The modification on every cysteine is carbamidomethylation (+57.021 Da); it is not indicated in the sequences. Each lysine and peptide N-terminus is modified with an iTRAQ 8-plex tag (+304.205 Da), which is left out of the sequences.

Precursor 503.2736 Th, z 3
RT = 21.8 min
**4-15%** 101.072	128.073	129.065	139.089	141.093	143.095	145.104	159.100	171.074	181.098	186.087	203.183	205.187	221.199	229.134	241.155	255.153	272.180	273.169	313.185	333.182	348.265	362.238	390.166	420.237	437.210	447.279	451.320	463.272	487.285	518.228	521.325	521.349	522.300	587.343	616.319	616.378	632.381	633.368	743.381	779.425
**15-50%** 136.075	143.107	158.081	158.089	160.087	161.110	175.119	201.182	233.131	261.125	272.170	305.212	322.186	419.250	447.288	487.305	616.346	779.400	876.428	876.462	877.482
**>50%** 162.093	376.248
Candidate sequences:
#1 AAGQPYEQLAR (prob. 0.99)
PTMs: only the fixed ones | Chemical formula: C59[13C]7H106N19[15N]O20 | Calculated monoisotopic mass: 1506.8097 Da | Precursor error: -7.1 ppm | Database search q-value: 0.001 | From protein: Cyclin G associated kinase (GAK, A0ABI7VUM1) | Observed mass: 1506.799 Da | Order not fixed by the main ion series: G3-Q4, Q8-A10
Ion assignments: 101.072 Q immonium, 136.075 Y immonium, 158.089 y1-17, 175.119 y1, 229.134 y2-17, 305.212 whole tag, 376.248 b1, 390.166 internal-PYE, 447.288 b2, 487.305 y4, 518.228 internal-QPYE, 616.346 y5, 779.400 y6, 876.462 y7

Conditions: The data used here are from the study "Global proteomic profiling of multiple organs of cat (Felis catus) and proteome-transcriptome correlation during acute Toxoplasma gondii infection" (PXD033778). Organism of origin: Felis catus. Digested with trypsin. What were the spectra measured on? TripleTOF 5600.